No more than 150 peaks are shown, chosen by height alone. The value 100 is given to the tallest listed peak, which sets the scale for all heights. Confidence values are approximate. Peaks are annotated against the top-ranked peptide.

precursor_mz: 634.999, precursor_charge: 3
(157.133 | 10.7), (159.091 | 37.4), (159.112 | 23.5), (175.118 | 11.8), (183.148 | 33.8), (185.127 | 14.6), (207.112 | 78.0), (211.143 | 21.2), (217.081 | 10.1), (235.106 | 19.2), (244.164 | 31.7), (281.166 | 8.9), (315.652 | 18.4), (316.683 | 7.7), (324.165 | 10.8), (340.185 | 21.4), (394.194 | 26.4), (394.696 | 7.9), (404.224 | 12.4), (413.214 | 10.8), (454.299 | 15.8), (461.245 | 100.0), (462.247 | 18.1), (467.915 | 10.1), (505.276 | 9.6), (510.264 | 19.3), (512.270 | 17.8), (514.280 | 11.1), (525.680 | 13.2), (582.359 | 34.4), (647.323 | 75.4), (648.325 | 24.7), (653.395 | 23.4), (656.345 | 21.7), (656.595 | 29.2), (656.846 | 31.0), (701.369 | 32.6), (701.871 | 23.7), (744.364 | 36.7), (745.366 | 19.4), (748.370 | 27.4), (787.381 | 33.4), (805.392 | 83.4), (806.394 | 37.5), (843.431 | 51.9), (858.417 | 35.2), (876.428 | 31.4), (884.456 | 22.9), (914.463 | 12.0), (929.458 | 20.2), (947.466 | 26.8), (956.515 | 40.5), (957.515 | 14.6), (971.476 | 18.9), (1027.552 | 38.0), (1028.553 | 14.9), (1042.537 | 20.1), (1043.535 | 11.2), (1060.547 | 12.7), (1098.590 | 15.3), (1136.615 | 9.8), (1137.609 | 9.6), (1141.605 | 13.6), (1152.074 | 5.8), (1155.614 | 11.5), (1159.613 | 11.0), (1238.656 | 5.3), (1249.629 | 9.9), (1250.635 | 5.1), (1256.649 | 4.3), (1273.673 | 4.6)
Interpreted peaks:
175.12	y1 +R
404.22	y3 +TQ
461.25	y4 +G
647.32	y5 +W
324.17	y5^2
748.37	y6 +T
805.39	y7 +G
876.43	y8 +A
947.47	y9 +A
1060.55	y10 +L
1159.61	y11 +V
235.11	b2 +SF
744.36	b7
843.43	b8 +V
956.52	b9 +L
1027.55	b10 +A
514.28	b10^2
1098.59	b11 +A
1155.61	b12 +G
1256.65	b13 +T
315.65	y5-NH3^2
787.38	y7-H2O
394.19	y7-H2O^2
858.42	y8-H2O
929.46	y9-H2O
1042.54	y10-H2O
1141.61	y11-H2O
413.21	b8-H2O^2
505.28	b10-H2O^2
1238.66	b13-H2O
207.11	a2
157.13	int(LA-CO)
185.13	int(LA)
159.09	immonium W
394.70	y7-H2O^2 iso1
462.25	y4 iso1
648.33	y5 iso1
745.37	b7 iso1
806.39	y7 iso1
957.52	b9 iso1
1028.55	b10 iso1
1043.54	y10-H2O iso1
Putative peptide: SFTATHVVLAAGTWGTQR
ID confidence: 99%
PTMs: none
Monoisotopic mass: 1901.9748 Da
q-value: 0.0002
Protein match: Cholesterol oxidase (MSMEG_1604, A0QSU5)
Location: 258-275
Protein's organism: Mycolicibacterium smegmatis
Neutral mass: 1901.975 Da
Stretches of unproven order: S1-F2, T3-V7, T16-Q17
Further peaks fit a co-eluting peptide: RLPHGAYVELHQPLGPVDEHGHPIPLEYAGAPLPK [z=6] - y2 244.16, y4 454.30, y6 582.36, y7 653.40, b10 1136.62, b11 1273.67

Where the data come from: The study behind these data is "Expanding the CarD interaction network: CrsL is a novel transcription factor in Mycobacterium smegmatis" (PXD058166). Sample organism: Mycolicibacterium smegmatis. Sample details: material: cells; genotype: wild type (untagged); time: stationary phase (24 h); medium: Middlebrook 7H9 with 0.2% glycerol and 0.05% Tween 80; extract: anti-FLAG immunoprecipitation eluate. The peptides result from digestion with trypsin. How were the spectra acquired? On Orbitrap Fusion Lumos, using HCD.